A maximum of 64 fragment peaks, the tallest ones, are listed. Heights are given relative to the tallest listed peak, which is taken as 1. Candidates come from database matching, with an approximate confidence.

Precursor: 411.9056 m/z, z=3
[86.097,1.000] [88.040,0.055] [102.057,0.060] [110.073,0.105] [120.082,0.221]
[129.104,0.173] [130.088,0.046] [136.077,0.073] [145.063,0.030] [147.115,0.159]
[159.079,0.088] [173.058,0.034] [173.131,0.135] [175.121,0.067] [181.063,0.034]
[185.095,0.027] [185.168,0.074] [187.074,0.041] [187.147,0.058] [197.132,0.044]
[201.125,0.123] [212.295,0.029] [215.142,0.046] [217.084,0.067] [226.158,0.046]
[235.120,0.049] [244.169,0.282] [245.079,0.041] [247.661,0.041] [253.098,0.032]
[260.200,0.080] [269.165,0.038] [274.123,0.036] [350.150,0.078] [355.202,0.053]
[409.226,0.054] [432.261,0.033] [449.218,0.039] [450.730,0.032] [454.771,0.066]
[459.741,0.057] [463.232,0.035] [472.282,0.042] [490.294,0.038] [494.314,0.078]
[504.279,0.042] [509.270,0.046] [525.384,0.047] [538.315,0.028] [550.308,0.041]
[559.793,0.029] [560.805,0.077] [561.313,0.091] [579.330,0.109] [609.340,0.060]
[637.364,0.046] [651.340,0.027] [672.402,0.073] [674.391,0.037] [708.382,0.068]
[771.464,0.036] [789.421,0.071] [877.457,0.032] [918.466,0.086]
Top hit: LPDHVSIVEPK
P(correct): 99%
Modified residues: none | Explained intensity: 48% | Backbone bonds with an ion: 7 of 10 | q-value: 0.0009 | From protein: Small ribosomal subunit protein uS3 (RPS3, P23396) | Observed mass: 1232.695 Da | Cleavage: one end was not made by the enzyme | Order taken from the database: P2-D3, S6-I7, V8-E9
Fragment annotation:
L/I immonium	86.10
D immonium	88.04
E immonium	102.06
H immonium	110.07
y1-H2O	129.10
y1-NH3	130.09
y1	147.12
y2-H2O	226.16
y2	244.17
internal PDH	350.15
y3-H2O	355.20
internal PDHV	449.22
y8++	454.77
b4	463.23
y4	472.28
y10++	560.81
y6	672.40
y7	771.46

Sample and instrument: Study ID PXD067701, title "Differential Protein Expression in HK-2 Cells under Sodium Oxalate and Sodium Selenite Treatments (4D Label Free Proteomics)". The sample comes from Homo sapiens. Sample conditions: strain: HK-2; material: cells; treatment: sodium oxalate. Protein digestion was performed with trypsin. Fragment spectra were generated by HCD and measured on Q Exactive.